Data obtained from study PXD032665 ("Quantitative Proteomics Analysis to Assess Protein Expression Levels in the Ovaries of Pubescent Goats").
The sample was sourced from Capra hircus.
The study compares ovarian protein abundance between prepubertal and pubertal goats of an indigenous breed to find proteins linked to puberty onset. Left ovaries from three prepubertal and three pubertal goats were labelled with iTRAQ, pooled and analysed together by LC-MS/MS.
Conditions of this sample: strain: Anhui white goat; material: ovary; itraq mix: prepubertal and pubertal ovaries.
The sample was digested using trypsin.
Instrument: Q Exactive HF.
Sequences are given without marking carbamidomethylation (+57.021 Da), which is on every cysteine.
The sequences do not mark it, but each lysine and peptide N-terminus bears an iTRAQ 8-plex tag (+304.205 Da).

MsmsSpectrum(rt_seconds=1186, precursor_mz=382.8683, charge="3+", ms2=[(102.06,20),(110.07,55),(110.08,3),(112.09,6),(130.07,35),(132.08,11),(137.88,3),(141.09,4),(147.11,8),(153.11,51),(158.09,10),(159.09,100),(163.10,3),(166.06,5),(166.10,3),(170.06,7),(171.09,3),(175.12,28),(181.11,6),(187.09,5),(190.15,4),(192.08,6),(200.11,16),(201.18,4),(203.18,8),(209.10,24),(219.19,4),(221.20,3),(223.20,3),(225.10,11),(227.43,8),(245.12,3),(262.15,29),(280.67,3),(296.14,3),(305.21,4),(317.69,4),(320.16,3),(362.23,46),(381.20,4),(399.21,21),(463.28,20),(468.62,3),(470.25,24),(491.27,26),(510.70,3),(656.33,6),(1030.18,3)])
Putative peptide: GEWAHSR 99%
Modified residues: only the fixed ones; Elemental formula: C43[13C]7H75N16[15N]O14; Precursor mass error: -4.7 ppm; Intensity explained: 63%; Bonds covered: 5 of 6; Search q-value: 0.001; Precursor neutral mass: 1145.583 Da; Order not fixed by the main ion series: G1-E2
Fragment annotation: 175.12 = y1 +R, 262.15 = y2 +S, 399.21 = y3 +H, 200.11 = y3++, 470.25 = y4 +A, 656.33 = y5 +W, 491.27 = b2 +GE, 158.09 = y1-NH3, 245.12 = y2-NH3, 381.20 = y3-H2O, 320.16 = y5-NH3++, 463.28 = a2, 181.11 = int AH-CO, 209.10 = int AH, 225.10 = int HS, 296.14 = int AHS, 102.06 = imm E, 110.07 = imm H, 112.09 = imm R-NH3, 159.09 = imm W